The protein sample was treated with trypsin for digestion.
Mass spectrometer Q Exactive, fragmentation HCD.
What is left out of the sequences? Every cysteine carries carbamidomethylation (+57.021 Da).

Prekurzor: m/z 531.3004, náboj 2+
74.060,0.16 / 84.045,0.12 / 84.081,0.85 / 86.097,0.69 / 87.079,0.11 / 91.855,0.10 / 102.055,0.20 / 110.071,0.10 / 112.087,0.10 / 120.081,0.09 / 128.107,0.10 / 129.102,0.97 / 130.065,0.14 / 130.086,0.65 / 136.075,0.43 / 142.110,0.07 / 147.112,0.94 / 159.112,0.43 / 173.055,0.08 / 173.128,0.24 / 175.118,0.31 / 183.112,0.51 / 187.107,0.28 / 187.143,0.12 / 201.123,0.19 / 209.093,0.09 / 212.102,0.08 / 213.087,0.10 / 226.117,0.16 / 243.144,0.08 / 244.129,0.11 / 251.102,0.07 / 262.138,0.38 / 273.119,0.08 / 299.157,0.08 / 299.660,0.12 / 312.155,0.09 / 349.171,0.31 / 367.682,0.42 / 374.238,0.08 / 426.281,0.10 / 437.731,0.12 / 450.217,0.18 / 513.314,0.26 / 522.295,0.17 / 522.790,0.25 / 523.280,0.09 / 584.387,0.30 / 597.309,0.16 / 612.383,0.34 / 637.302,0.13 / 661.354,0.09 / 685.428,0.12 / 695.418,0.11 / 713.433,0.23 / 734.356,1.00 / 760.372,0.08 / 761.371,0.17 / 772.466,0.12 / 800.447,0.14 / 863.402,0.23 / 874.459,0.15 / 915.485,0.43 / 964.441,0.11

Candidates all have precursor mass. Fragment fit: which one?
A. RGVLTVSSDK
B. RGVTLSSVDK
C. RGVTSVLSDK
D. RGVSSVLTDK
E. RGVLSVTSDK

Choice E, RGVLSVTSDK.

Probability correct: 99%
Labelled peaks: {"y1+ +K": 147.112, "y2+ +D": 262.138, "y3+ +S": 349.171, "y4+ +T": 450.217, "b4+": 426.281, "b5+ +S": 513.314, "b6+ +V": 612.383, "b7+ +T": 713.433, "b9+ +SD": 915.485, "y1-H2O+": 129.102, "y1-NH3+": 130.086, "y2-H2O+": 244.129, "b7-H2O+": 695.418, "a6+": 584.387, "p-H2O++": 522.295, "p-NH3++": 522.790, "T immonium": 74.060, "K-NH3 immonium": 84.081, "L/I immonium": 86.097, "R-NH3 immonium": 112.087}